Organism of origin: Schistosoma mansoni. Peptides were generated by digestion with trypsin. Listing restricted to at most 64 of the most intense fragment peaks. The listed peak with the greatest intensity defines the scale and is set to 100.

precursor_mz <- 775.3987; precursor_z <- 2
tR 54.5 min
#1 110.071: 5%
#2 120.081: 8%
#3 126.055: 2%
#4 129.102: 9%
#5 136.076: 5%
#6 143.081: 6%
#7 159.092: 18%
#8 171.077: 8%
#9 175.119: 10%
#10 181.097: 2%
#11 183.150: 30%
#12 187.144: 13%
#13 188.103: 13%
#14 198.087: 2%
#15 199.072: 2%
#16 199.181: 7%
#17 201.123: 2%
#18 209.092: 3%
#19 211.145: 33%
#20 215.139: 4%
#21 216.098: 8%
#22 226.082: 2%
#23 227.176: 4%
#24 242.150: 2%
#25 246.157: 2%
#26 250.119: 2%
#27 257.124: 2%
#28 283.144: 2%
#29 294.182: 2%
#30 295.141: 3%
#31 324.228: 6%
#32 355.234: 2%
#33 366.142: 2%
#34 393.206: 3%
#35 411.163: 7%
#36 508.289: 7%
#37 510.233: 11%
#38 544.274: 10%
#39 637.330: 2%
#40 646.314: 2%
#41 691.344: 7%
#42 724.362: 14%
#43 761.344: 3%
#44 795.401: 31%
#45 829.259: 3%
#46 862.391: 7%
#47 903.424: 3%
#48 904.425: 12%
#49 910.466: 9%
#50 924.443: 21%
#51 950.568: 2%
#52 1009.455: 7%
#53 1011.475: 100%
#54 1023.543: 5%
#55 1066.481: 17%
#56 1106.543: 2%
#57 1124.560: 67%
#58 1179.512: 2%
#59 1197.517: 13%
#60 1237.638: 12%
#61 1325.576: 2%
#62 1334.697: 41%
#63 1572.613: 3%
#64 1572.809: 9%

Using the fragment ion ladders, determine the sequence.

Given a precursor m/z of 775.3987 and a charge of 2+, the neutral mass equals 1548.783 Da.

y ions read from the C-terminal end; the starting point is water plus a proton (19.018):
y1 175.119: +156.101 = R
y2 246.157: +71.038 = A
y4 508.289: +262.132 = maybe V + Y; order not shown
y5 637.330: +129.041 = E
y6 724.362: +87.032 = S
y7 795.401: +71.039 = A
y8 924.443: +129.042 = E
y9 1011.475: +87.032 = S
y10 1124.560: +113.085 = L/I
y11 1237.638: +113.078 = L/I
y12 1334.697: +97.059 = P
Subtract the last y ion from the whole peptide (MH+): 215.09 = maybe N + T, or Q + S; order not shown

That gives <215.09>PLLSEASE<262.132>AR; these steps do not settle the rest. Any L could be I.

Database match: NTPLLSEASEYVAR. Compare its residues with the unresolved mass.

Gap 215.09 -> NT (215.091)
Gap 262.132 -> YV (262.132)
Calculated mass 1548.778 Da; observed 1548.783 Da.

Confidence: 99%
Fragment annotation: 175.119 [y1]; 246.157 [y2]; 508.289 [y4]; 637.330 [y5]; 724.362 [y6]; 795.401 [y7]; 924.443 [y8]; 1011.475 [y9]; 1124.560 [y10]; 1237.638 [y11]; 1334.697 [y12]; 216.098 [b2]; 1106.543 [y10-18]; 198.087 [b2-18]; 199.072 [b2-17]; 295.141 [b3-18]; 188.103 [a2]; 183.150 [internal PL-28]; 199.181 [internal LL-28]; 201.123 [internal LS]; 211.145 [internal PL]; 227.176 [internal LL]; 324.228 [internal PLL]; 136.076 [imm(Y)]